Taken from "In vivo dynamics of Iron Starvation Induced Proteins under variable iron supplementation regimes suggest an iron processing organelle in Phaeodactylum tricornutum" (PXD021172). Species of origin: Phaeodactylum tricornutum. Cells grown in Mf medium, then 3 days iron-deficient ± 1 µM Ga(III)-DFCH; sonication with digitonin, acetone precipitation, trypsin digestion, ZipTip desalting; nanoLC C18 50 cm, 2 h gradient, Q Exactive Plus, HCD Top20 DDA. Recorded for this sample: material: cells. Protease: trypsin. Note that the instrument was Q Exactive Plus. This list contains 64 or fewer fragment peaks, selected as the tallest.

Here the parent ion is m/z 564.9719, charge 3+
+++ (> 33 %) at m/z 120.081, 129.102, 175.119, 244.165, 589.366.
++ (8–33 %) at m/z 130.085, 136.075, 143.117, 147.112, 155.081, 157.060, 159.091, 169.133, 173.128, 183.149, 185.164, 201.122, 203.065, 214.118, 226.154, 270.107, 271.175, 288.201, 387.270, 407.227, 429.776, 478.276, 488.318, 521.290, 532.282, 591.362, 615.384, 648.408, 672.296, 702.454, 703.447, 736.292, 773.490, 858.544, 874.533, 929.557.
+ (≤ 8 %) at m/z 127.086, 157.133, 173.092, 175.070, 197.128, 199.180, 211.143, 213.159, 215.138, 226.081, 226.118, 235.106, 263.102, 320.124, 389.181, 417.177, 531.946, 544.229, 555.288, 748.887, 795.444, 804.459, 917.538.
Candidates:
#1 SDVNQQFTALTTVLR (confidence 90%)
Mods: none
Mass error: +5.7 ppm
Bonds covered: 11 of 14
Source protein: BHLH domain-containing protein (PTTT1_LOCUS23165, A0A8J9SM20)
Protein's organism: Phaeodactylum tricornutum
Peak assignments: imm(F) = 120.08, a2 = 175.07, y1 = 175.12, b2 = 203.07, y2-NH3 = 271.18, y2 = 288.20, y3 = 387.27, y4 = 488.32, b5 = 544.23, y5 = 589.37, b6 = 672.30, y6 = 702.45, y7 = 773.49, y8 = 874.53